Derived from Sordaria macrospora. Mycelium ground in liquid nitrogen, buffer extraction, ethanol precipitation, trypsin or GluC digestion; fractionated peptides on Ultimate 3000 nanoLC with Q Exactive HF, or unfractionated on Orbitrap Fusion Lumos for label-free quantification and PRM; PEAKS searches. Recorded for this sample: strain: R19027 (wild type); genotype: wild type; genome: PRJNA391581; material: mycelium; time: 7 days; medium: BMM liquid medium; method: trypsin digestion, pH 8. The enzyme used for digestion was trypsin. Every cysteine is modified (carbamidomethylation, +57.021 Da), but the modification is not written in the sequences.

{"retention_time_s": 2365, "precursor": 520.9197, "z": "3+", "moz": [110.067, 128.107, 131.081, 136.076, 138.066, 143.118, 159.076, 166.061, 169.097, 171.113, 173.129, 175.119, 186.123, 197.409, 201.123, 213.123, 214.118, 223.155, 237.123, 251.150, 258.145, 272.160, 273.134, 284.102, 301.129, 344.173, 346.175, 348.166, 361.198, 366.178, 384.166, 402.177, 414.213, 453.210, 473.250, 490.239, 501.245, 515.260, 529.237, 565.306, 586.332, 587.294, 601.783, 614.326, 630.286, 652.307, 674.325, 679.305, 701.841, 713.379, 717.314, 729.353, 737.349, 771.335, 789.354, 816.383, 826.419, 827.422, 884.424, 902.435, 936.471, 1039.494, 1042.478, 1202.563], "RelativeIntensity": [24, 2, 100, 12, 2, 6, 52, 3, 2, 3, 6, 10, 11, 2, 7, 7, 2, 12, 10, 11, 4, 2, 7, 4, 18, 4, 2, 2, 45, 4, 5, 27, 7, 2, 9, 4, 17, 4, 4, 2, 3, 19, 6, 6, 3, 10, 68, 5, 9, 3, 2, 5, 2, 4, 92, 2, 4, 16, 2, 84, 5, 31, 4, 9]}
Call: SAVTYHIDSPEWR
Certainty: secure, 99%
Mods: none; Formula: C70H101N19O22; Calculated mass: 1559.7369 Da; Backbone bonds with an ion: 11 of 12; Protein match: Uncharacterized protein (SMACR_02786, A0A8S9A0Z6); Residues: 105-117; Taxon: Sordaria macrospora; Residues the ladder does not order: S1-A2
Labelled peaks:
- 175.119: y1
- 361.198: y2
- 490.239: y3
- 587.294: y4
- 674.325: y5
- 789.354: y6
- 902.435: y7
- 1039.494: y8
- 1202.563: y9
- 601.783: y9^2+
- 652.307: y10^2+
- 701.841: y11^2+
- 159.076: b2
- 258.145: b3
- 344.173: y2-NH3
- 771.335: y6-H2O
- 884.424: y7-H2O
- 131.081: a2
- 143.118: internal-AV-CO
- 171.113: internal-AV
- 173.129: internal-VT-CO
- 201.123: internal-VT
- 223.155: internal-HI-CO
- 251.150: internal-HI
- 272.160: internal-AVT
- 273.134: internal-YH-CO
- 301.129: internal-YH
- 366.178: internal-HID
- 384.166: internal-TYH-H2O
- 402.177: internal-TYH
- 414.213: internal-YHI
- 453.210: internal-HIDS
- 501.245: internal-VTYH
- 515.260: internal-TYHI
- 529.237: internal-YHID
- 136.076: imm Y